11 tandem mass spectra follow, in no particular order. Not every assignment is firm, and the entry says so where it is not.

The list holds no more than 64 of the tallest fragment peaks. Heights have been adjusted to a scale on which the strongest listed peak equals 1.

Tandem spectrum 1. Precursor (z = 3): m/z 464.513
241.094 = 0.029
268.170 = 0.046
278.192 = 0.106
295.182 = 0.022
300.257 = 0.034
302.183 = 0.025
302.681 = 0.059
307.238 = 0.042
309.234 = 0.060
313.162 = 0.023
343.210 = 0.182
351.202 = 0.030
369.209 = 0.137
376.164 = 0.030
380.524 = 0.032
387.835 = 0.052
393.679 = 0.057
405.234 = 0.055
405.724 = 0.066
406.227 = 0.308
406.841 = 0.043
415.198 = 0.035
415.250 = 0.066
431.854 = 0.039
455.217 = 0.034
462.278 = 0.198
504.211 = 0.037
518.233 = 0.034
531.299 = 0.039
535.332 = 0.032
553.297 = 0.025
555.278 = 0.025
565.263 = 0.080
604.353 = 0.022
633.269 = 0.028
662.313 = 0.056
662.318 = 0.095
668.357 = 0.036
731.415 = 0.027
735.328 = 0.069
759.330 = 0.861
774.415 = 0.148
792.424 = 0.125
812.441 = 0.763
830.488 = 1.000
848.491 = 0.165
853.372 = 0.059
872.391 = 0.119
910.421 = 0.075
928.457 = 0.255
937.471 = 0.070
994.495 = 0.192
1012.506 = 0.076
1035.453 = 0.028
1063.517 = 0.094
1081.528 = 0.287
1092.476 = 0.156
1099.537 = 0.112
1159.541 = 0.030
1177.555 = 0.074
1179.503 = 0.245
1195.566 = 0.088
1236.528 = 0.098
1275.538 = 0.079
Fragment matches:
y3 343.210
y6-H2O 735.328
y7-H3PO4 792.424
y7-H2O 872.391
y8-H2O 1035.453
y8-H2O++ 518.233
y9-H3PO4 1012.506
y9-H2O 1092.476
y10-H3PO4 1179.503
y11-H3PO4 1236.528
b4-H3PO4 241.094
precursor-H3PO4+++ 431.854
Proposed peptide: GGS[+79.9663]GYHSRS[+79.9663]PAR
Confidence in the match: tentative, 40%
Competing matches: GGSGY[+79.9663]HSRS[+79.9663]PAR (doubtful, 30%); GGSGYHS[+79.9663]RS[+79.9663]PAR (doubtful, 15%); GGS[+79.9663]GYHS[+79.9663]RSPAR (doubtful, 5%)
Same sequence; the site is what is uncertain.
Protein match: Serine/arginine repetitive matrix protein 2 (SRRM2, Q9UQ35)
Protein positions: 1816-1827

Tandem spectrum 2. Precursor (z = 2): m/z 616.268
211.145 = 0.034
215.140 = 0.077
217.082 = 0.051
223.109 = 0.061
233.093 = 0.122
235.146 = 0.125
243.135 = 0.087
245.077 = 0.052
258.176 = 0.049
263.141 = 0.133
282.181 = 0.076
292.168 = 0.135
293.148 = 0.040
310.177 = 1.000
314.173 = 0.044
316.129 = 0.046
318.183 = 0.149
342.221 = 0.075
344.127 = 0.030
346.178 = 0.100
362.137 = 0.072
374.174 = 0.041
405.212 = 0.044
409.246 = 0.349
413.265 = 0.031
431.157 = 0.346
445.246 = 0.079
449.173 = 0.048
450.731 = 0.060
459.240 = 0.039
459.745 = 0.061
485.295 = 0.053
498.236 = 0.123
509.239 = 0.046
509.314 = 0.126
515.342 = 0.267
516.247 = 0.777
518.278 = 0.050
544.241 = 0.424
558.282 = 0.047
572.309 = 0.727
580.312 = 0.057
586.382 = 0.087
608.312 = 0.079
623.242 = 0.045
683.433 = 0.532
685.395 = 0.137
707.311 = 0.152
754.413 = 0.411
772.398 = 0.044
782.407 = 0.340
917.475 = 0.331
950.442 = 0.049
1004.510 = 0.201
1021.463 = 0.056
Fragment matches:
y2 310.177
y3 409.246
y4 572.309
y5 685.395
b2 217.082
y2-H2O 292.168
y2-NH3 293.148
y6-H3PO4 754.413
y7-H3PO4 917.475
y7-H3PO4++ 459.240
y8-H3PO4 1004.510
b3-H2O 362.137
b4-H3PO4 449.173
Proposed peptide: ESYS[+79.9663]IYVYK
Confidence in the match: confident, 99%

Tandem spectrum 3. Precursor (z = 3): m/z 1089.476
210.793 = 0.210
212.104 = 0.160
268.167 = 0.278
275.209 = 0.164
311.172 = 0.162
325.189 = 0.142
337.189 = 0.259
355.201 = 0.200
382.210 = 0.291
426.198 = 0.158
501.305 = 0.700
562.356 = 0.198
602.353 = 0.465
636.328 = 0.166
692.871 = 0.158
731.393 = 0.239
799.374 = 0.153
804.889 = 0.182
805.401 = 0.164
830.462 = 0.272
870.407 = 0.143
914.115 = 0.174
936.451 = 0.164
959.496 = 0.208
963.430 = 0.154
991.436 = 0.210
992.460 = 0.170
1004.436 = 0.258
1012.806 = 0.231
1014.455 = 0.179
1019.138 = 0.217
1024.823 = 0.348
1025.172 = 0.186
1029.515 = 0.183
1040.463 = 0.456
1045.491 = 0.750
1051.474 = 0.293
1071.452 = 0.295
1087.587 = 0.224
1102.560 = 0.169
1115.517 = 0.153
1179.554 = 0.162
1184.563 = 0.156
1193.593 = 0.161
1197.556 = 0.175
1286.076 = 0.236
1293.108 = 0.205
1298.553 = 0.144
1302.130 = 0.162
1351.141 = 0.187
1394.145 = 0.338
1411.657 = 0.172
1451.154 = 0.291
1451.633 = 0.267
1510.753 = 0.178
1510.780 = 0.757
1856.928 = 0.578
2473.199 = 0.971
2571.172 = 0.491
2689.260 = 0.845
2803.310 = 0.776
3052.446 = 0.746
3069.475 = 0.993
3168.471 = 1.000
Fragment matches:
y2 275.209
y4 501.305
y5 602.353
y6 731.393
y7 830.462
y8 959.496
y9 1087.587
b3 268.167
b4 382.210
b10 1014.455
y11-H3PO4++ 636.328
y12-H3PO4++ 692.871
y14-H3PO4++ 804.889
y23-H3PO4 2571.172
y23-H3PO4++ 1286.076
y25-H3PO4++ 1394.145
y26-H3PO4++ 1451.154
b12-NH3 1197.556
int. PLN 325.189
int. PEK-H2O 337.189
int. PEK 355.201
Proposed peptide: GPLNSESSNQSLC[+57.0215]SVGS[+79.9663]LS[+79.9663]DKEVETPEKK
Confidence in the match: fairly confident, 85%
Competing matches: GPLNSESSNQSLC[+57.0215]S[+79.9663]VGSLS[+79.9663]DKEVETPEKK (doubtful, 10%)
Same sequence; the site is what is uncertain.
Protein match: Serine/threonine-protein kinase tousled-like 2 (TLK2, Q86UE8)
Protein positions: 28-56

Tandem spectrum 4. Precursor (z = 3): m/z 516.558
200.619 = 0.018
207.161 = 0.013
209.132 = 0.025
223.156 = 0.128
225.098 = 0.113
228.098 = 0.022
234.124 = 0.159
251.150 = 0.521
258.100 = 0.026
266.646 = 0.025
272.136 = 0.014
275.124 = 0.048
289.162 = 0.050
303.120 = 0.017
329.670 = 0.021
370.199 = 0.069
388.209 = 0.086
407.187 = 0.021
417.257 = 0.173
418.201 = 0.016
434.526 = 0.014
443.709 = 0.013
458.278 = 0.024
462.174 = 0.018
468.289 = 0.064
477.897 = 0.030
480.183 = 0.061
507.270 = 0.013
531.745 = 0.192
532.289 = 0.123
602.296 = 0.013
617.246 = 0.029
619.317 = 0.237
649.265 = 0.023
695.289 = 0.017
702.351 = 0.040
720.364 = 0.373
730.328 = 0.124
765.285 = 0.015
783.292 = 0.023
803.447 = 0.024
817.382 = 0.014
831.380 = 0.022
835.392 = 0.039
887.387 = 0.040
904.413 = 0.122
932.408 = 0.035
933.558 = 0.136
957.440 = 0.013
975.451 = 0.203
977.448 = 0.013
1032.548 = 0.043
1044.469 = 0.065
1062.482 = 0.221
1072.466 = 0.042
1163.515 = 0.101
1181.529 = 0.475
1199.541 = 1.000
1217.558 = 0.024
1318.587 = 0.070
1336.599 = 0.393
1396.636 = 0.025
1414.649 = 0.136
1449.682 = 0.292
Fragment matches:
y2 289.162
y3 417.257
y3++ 209.132
y4 532.289
y4++ 266.646
y5 619.317
y6 720.364
y7 835.392
y7++ 418.201
y11++ 649.265
b2 251.150
b3 388.209
y2-NH3 272.136
y3-NH3++ 200.619
y5-NH3 602.296
y6-H2O 702.351
y7-H2O 817.382
y8-H3PO4 904.413
y9-H3PO4 975.451
y10-H3PO4 1062.482
y10-H3PO4++ 531.745
y11-H3PO4 1199.541
y12-H3PO4 1336.599
b3-H2O 370.199
b7-H3PO4 730.328
b8-H3PO4 831.380
a2 223.156
int. HS 225.098
int. HH 275.124
Proposed peptide: LHHSAS[+79.9663]DTSDKNR
Confidence in the match: fairly confident, 95%
Protein match: Rho GTPase-activating protein 15 (ARHGAP15, Q53QZ3)
Protein positions: 238-250

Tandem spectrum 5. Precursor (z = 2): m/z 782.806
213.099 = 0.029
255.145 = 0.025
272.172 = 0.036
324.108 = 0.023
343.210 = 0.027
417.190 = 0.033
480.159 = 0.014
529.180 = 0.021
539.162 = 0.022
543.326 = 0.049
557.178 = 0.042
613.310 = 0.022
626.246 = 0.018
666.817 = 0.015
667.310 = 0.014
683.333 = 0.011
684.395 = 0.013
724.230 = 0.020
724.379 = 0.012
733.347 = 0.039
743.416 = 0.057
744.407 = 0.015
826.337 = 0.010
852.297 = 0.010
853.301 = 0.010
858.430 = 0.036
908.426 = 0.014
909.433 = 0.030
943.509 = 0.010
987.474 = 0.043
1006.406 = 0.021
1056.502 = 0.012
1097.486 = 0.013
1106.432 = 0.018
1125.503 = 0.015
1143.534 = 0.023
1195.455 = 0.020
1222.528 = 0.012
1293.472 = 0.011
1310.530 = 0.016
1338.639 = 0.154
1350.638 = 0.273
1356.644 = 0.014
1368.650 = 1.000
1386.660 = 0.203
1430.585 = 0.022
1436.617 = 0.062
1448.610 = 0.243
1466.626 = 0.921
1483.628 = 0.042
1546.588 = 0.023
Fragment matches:
y2 272.172
y3 343.210
y5 543.326
y8 858.430
y9 987.474
b2 324.108
y2-NH3 255.145
y10-H3PO4 1056.502
y11-H3PO4 1143.534
y12-H3PO4 1310.530
b4-H3PO4 480.159
b6-H3PO4 724.230
b11-H3PO4 1195.455
Proposed peptide: RS[+79.9663]SS[+79.9663]EDAESLAPR
Confidence in the match: leaning, 65%
Competing matches: RS[+79.9663]S[+79.9663]SEDAESLAPR (doubtful, 20%); anything else (doubtful, 15%)
Same sequence; the site is what is uncertain.
Protein match: La-related protein 7 (LARP7, Q4G0J3)
Protein positions: 297-309

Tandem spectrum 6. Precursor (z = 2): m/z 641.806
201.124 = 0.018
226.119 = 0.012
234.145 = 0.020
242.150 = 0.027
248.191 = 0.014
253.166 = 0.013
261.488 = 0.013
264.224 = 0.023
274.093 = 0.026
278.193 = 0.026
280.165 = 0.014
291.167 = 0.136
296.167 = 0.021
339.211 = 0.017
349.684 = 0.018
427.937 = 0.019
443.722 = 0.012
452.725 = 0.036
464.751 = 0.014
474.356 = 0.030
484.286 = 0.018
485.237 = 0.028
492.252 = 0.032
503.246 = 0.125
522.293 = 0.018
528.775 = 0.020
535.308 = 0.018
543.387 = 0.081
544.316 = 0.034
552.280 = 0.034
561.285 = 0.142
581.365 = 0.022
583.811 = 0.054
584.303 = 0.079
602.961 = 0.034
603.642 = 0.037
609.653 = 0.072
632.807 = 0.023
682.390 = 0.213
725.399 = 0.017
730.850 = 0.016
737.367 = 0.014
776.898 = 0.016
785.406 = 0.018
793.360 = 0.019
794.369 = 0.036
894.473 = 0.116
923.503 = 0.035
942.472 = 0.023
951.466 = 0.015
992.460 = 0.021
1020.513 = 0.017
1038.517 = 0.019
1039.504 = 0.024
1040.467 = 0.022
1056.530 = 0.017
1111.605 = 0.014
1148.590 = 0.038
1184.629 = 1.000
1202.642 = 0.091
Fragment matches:
y2 234.145
y3 291.167
y5 503.246
b8 992.460
y5-H2O 485.237
b2-NH3 253.166
b6-H3PO4 682.390
b8-H3PO4 894.473
b10-H3PO4 1038.517
precursor-H2O++ 632.807
Proposed peptide: LRESLT[+79.9663]PDGSK
Confidence in the match: leaning, 80%
Competing matches: LRES[+79.9663]LTPDGSK (doubtful, 10%)
Same sequence; the site is what is uncertain.
Protein match: Centrosomal protein of 85 kDa-like (CEP85L, Q5SZL2)
Protein positions: 114-124

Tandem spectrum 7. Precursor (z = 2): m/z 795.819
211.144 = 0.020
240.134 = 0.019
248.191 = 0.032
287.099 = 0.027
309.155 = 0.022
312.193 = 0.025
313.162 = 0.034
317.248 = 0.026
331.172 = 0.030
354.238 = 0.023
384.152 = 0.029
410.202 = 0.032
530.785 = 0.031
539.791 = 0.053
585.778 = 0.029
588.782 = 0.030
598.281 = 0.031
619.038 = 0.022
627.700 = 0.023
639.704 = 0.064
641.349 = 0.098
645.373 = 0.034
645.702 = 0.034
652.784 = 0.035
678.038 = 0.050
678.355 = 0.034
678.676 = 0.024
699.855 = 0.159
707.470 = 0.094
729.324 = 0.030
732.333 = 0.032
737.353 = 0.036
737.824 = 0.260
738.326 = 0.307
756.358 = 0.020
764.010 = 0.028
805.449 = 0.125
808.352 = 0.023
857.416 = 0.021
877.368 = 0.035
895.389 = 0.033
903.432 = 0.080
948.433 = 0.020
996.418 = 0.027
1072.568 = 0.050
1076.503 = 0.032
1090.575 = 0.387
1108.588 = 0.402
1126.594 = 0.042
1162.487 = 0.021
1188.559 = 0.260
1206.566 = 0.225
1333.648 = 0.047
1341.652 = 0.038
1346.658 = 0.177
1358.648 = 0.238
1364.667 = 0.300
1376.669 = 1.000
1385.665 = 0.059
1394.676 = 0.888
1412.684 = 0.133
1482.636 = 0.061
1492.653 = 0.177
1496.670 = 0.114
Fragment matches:
b3 287.099
b4 384.152
b6 598.281
b11 1162.487
y3-H3PO4 331.172
y6-H3PO4 641.349
y7-H3PO4 808.352
y8-H3PO4 895.389
y9-H3PO4 996.418
y11-H3PO4 1206.566
Proposed peptide: GNDPLTSS[+79.9663]PGRS[+79.9663]SR
Confidence in the match: tentative, 45%
Competing matches: GNDPLTSS[+79.9663]PGRSS[+79.9663]R (doubtful, 35%); GNDPLTS[+79.9663]SPGRS[+79.9663]SR (doubtful, 5%); anything else (doubtful, 15%)
Same sequence; the site is what is uncertain.
Protein match: DNA replication licensing factor MCM2 (MCM2, P49736)
Protein positions: 20-33

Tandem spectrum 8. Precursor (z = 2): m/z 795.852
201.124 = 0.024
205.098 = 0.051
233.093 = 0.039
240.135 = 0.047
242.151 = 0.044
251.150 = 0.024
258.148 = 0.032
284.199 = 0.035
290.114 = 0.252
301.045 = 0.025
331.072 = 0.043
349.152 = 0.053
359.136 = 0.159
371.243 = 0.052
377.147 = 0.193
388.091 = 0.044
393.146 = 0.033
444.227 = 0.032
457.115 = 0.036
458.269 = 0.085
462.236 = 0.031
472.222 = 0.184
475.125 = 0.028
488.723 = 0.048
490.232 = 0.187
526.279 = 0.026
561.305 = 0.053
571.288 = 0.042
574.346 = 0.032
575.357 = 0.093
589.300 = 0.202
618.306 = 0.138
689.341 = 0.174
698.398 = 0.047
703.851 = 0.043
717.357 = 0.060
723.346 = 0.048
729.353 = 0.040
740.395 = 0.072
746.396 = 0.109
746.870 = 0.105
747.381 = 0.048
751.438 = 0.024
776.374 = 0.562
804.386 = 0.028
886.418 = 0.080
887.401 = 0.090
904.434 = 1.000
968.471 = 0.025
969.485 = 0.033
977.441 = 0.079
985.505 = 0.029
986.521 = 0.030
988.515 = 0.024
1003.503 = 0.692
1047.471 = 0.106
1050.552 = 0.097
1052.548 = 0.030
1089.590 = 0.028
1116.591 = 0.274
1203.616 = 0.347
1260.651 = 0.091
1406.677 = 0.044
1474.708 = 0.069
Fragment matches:
y3 371.243
y4 458.269
y5 618.306
y6 689.341
y7 776.374
y8 904.434
y9 1003.503
y10 1116.591
y11 1203.616
y12 1260.651
b2 331.072
b3 388.091
b4 475.125
y8-H2O 886.418
y8-NH3 887.401
y9-H2O 985.505
y13-NH3 1406.677
y13-NH3++ 703.851
b2-H3PO4 233.093
b3-H3PO4 290.114
b4-H3PO4 377.147
b4-H2O 457.115
b5-H3PO4 490.232
b6-H3PO4 589.300
b7-H3PO4 717.357
b8-H3PO4 804.386
precursor-H3PO4++ 746.870
int. SL 201.124
int. GSL-H2O 240.135
int. GSL 258.148
Proposed peptide: S[+79.9663]YGSLVQSAC[+57.0215]SPVR
Confidence in the match: confident, 99%
Protein match: LysM and putative peptidoglycan-binding domain-containing protein 1 (LYSMD1, Q96S90)
Protein positions: 23-36

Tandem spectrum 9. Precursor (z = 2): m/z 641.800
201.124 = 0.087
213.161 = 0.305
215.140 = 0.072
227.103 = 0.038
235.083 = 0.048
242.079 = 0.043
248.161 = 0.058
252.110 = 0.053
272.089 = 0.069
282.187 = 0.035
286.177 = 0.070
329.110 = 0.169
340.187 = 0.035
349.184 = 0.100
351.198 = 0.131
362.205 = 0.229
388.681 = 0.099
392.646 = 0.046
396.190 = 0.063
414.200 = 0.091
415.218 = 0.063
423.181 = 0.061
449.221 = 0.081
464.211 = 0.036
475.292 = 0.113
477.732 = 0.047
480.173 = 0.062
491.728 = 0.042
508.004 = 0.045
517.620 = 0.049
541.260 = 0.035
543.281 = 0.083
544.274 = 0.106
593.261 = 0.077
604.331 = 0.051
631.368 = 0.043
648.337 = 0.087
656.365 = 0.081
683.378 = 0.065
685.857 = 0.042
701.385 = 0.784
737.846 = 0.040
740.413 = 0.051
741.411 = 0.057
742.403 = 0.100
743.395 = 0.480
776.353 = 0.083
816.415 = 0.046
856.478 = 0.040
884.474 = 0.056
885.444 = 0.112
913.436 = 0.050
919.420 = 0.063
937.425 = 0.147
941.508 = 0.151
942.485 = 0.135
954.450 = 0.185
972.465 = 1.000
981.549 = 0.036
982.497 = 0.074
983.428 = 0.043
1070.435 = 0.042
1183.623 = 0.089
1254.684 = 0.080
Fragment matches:
y2 248.161
y3 362.205
y4 475.292
y5 604.331
y6 701.385
y6++ 351.198
y7 816.415
y9 1070.435
b2 213.161
y6-H2O 683.378
y8-H3PO4 885.444
y9-H3PO4 972.465
b3-H2O 282.187
int. PE 227.103
int. PEI 340.187
Proposed peptide: LVSS[+79.9663]DPEINTK
Confidence in the match: leaning, 75%
Competing matches: LVS[+79.9663]SDPEINTK (doubtful, 20%)
Same sequence; the site is what is uncertain.
Protein match: Nuclear migration protein nudC (NUDC, Q9Y266)
Protein positions: 257-267

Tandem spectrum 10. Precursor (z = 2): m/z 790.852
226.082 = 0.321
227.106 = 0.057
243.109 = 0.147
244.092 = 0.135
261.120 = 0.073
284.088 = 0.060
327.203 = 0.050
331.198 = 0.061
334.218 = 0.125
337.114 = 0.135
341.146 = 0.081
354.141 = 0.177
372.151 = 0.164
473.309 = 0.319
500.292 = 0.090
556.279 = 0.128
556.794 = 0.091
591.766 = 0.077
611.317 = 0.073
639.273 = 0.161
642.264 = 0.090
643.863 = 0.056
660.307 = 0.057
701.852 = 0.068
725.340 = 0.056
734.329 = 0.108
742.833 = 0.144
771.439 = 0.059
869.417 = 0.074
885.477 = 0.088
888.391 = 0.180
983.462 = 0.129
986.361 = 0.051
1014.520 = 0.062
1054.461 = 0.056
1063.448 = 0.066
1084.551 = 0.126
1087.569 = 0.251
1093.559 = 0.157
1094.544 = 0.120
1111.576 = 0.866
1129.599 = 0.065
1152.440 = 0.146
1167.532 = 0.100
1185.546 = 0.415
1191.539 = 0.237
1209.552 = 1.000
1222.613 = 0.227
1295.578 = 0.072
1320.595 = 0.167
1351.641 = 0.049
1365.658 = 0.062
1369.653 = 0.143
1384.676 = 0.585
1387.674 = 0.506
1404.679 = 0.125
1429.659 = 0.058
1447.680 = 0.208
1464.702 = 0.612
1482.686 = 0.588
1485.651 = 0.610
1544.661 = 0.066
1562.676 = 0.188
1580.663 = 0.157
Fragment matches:
y4 473.309
y7 869.417
y8 983.462
y10 1209.552
b2 244.092
b3 372.151
y7-H3PO4 771.439
y8-H3PO4 885.477
y9-H3PO4 1014.520
y10-H3PO4 1111.576
y10-H2O 1191.539
y11-NH3 1320.595
y11-H2O++ 660.307
b2-H2O 226.082
b3-H2O 354.141
int. PTK 327.203
int. PEN 341.146
Proposed peptide: ENQPENSQT[+79.9663]PTKK
Confidence in the match: fairly confident, 85%
Competing matches: ENQPENS[+79.9663]QTPTKK (doubtful, 10%)
Same sequence; the site is what is uncertain.
Protein match: Cell division cycle protein 20 homolog (CDC20, Q12834)
Protein positions: 98-110

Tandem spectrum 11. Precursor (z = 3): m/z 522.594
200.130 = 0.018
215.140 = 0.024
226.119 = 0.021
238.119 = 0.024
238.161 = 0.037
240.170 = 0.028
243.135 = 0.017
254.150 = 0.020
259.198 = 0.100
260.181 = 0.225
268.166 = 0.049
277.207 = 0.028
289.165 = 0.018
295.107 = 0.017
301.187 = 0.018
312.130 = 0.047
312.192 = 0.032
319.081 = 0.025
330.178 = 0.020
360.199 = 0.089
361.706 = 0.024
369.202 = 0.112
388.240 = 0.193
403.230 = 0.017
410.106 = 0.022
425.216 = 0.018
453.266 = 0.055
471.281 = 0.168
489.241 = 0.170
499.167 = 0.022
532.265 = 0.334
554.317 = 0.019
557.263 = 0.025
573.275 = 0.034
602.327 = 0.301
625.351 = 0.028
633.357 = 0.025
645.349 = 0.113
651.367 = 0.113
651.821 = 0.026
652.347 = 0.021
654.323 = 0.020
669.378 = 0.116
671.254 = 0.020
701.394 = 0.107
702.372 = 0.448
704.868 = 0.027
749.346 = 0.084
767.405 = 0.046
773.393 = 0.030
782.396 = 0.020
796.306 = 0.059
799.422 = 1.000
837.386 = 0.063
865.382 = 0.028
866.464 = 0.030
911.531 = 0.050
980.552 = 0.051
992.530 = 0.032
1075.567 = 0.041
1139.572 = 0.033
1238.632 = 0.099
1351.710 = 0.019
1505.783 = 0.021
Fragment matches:
y2 289.165
y3 360.199
y4 489.241
y5 602.327
y6 701.394
y8 911.531
b8 865.382
y9-H3PO4 980.552
b6-H3PO4 557.263
b7-H3PO4 654.323
b8-H3PO4 767.405
a8 837.386
Proposed peptide: SASNKS[+79.9663]PLVLEANR
Confidence in the match: leaning, 75%
Competing matches: SAS[+79.9663]NKSPLVLEANR (doubtful, 10%); S[+79.9663]ASNKSPLVLEANR (doubtful, 10%)
Same sequence; the site is what is uncertain.
Protein match: Ubiquitin carboxyl-terminal hydrolase BAP1 (BAP1, Q92560)
Protein positions: 287-300

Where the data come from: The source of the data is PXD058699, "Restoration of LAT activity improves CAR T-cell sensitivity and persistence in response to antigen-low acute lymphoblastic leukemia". Organism: Homo sapiens. enzyme=trypsin. Acquisition instrument: Q Exactive HF-X. The peak lists were processed by MaxQuant, which moves fragments of known charge to their 1+ m/z.